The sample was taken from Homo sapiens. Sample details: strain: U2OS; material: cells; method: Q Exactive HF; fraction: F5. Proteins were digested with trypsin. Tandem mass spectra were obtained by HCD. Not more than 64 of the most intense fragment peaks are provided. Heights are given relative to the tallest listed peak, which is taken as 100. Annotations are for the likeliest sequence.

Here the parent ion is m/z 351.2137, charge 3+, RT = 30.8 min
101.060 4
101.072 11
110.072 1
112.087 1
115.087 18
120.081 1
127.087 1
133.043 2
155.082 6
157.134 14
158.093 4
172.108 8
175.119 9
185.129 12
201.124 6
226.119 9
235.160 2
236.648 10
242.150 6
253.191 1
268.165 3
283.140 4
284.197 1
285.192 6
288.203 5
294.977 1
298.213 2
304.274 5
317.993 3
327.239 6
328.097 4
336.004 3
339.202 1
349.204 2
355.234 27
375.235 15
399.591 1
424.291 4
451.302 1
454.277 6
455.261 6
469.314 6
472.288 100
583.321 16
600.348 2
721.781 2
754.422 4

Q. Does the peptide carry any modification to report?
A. No, there is none to report.

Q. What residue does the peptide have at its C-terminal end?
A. R, arginine.

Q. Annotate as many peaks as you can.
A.
ion	m/z
y1	175.119
y2	288.203
y3	375.235
y4	472.288
y4++	236.648
y5	600.348
y6++	349.204
y7	754.422
b2	185.129
b3	298.213
b4	355.234
y1-NH3	158.093
y4-H2O	454.277
y4-NH3	455.261
y5-NH3	583.321
a2	157.134
a4	327.239
internal GP-CO	127.087
internal GP	155.082
internal SL	201.124
internal PQ	226.119
internal ALG	242.150
internal LGP	268.165
internal GPQ	283.140
internal ALGP	339.202
immonium Q	101.072
immonium R-NH3	112.087

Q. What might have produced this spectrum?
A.
1. LALGPQPSLR (secure)

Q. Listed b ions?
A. b2, b3 and b4.

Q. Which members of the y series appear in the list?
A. y1, y2, y3, y4, y5, y6 and y7.

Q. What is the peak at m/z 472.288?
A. m/z 472.288 is labelled y4, which refers to the last 4 residues (PSLR), charge 1+.

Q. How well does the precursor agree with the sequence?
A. Calculated m/z 351.2135 implies an error of +0.7 ppm.